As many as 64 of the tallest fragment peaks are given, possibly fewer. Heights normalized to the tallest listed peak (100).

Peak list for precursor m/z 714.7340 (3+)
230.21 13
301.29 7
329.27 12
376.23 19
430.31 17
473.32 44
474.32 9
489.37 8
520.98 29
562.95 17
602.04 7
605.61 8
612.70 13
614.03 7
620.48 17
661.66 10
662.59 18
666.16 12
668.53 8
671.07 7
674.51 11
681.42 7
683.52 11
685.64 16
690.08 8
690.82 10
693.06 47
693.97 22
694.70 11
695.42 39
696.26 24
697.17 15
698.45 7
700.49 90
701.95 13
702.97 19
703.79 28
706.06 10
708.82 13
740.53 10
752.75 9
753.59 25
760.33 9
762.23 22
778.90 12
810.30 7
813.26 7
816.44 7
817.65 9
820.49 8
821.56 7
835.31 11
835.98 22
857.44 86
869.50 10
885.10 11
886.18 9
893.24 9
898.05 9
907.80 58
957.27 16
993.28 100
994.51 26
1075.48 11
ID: [+229.1629]-VTPPEGYEVVTVFPK[+229.1629] and a sodium ion in place of a proton (+21.982 Da), position not fixed by the fragments (90%)
Protein match: PDZ and LIM domain protein 1 (PDLIM1, O00151); Residues: 315-329; Protein's organism: Homo sapiens; Neutral mass: 2141.180 Da
Interpreted peaks: 376.23 -> y1 | 473.32 -> y2 | 620.48 -> y3 | 820.49 -> y5 | 695.42 -> y10^2 | 760.33 -> y11^2 | 857.44 -> y13^2 | 907.80 -> y14^2 | 329.27 -> b1 | 430.31 -> b2 | 753.59 -> b5 | 810.30 -> b6 | 562.95 -> b8^2 | 612.70 -> b9^2 | 762.23 -> b12^2 | 835.31 -> b13^2 | 301.29 -> a1 | 708.82 -> precursor-H2O^3 | 474.32 -> y2 M+1

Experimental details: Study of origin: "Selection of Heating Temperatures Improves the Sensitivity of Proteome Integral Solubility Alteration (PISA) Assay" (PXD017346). The sample analysed here came from Homo sapiens. Experimental condition: material: cell line lysate. The peptides come from proteins digested with trypsin. The instrument was Orbitrap Fusion, and the fragmentation method was CID. Fragment m/z values are accurate only to about 0.5.